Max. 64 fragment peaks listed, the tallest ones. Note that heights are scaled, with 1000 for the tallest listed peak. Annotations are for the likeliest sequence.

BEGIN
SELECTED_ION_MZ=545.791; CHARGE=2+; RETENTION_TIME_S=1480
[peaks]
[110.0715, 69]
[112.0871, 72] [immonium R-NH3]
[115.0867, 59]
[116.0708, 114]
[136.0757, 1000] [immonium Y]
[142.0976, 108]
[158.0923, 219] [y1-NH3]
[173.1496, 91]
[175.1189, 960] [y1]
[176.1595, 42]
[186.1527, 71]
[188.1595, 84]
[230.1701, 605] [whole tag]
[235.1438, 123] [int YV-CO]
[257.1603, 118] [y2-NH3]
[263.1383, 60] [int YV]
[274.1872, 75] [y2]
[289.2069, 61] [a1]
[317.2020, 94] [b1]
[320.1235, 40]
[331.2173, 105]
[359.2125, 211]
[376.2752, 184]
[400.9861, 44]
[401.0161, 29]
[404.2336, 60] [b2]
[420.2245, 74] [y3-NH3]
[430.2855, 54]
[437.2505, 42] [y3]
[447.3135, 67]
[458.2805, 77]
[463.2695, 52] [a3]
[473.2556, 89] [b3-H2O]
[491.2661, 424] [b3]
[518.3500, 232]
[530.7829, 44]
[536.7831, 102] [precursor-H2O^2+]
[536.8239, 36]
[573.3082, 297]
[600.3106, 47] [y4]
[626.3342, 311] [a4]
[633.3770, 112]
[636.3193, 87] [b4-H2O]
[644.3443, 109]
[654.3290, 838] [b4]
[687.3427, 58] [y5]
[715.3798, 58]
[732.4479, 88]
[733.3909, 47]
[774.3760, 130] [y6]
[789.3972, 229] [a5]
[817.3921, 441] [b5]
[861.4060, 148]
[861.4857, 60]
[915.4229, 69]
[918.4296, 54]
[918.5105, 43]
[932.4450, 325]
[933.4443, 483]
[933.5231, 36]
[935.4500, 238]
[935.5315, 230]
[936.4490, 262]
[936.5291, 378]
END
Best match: (+229.16)-SSSYYVR (almost certain, 99%)
Modified residues: a TMT 6/10/11-plex tag on the N-terminus; Theoretical neutral mass: 1089.5658 Da; Backbone bonds with an ion: 6 of 6; Residues the ladder does not order: none

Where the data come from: Sample species: Rattus norvegicus. The digestion used trypsin. Instrument and fragmentation method: Q Exactive, HCD.